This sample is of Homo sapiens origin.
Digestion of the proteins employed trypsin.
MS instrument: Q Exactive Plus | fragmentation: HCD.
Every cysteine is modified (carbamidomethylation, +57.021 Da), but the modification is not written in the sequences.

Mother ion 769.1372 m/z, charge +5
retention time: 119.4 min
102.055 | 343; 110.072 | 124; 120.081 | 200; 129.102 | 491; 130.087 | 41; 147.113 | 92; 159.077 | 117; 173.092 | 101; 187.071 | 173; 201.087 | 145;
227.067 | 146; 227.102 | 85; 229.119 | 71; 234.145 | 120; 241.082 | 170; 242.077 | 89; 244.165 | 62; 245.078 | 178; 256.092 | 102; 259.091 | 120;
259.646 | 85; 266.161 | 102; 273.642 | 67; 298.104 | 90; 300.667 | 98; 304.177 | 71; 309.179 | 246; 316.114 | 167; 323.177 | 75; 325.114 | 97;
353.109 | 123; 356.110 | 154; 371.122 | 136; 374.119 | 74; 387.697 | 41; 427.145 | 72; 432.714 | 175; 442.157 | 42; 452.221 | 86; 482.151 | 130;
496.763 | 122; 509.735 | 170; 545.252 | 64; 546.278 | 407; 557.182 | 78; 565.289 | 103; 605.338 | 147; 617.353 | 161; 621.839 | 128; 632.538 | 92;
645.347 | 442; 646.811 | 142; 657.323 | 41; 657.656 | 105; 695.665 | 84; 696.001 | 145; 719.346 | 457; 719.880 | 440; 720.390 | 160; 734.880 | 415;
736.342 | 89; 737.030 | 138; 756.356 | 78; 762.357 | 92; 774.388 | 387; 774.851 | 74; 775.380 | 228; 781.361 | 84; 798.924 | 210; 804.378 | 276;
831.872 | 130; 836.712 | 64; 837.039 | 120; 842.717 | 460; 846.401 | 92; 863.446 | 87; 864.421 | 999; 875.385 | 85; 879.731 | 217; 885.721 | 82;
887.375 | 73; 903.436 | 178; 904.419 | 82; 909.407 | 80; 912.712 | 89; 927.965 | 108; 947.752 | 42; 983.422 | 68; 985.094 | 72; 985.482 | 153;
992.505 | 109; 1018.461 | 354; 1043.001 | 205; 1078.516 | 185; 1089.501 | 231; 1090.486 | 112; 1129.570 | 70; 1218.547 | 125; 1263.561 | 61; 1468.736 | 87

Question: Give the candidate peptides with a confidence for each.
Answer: FRNQVEEDAEDS[Phospho]GEADDEEKPEIHKPGQNSFSK
Posterior probability: 99%

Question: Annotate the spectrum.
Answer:
102.055 → immonium E
110.072 → immonium H
120.081 → immonium F
129.102 → y1-H2O
130.087 → y1-NH3
147.113 → y1
159.077 → internal-DA-CO
173.092 → internal-AE-CO
187.071 → internal-DA
201.087 → internal-AE
227.067 → internal-ED-H2O
227.102 → internal-PE
229.119 → internal-VE
234.145 → y2
241.082 → internal-EE-H2O
245.078 → internal-ED
259.091 → internal-EE
266.161 → internal-HK
273.642 → b4^2
298.104 → internal-EDA-H2O
304.177 → b2
316.114 → internal-EDA
323.177 → b5^2
356.110 → internal-EED-H2O
374.119 → internal-EED
387.697 → b6^2
432.714 → y8^2
452.221 → b7^2
496.763 → y9^2
509.735 → b8^2
545.252 → b9^2
546.278 → b4
565.289 → y10^2
605.338 → internal-PEIHK
617.353 → a5
621.839 → y11^2
645.347 → b5
657.323 → y17^3
695.665 → y18^3
696.001 → y18^3 isotope
719.346 → y19^3
734.880 → y13^2
762.357 → y20^3
774.388 → b6
781.361 → y21^3
798.924 → y14^2
837.039 → y22^3
846.401 → y8-H2O
863.446 → y15^2
864.421 → y8
875.385 → y23^3
903.436 → b7
927.965 → y16^2
985.482 → y17^2
992.505 → y9
1018.461 → b8
1043.001 → y18^2
1078.516 → y19^2
1089.501 → b9
1129.570 → y10
1218.547 → b10
1263.561 → y23-H3PO4^2
1468.736 → y13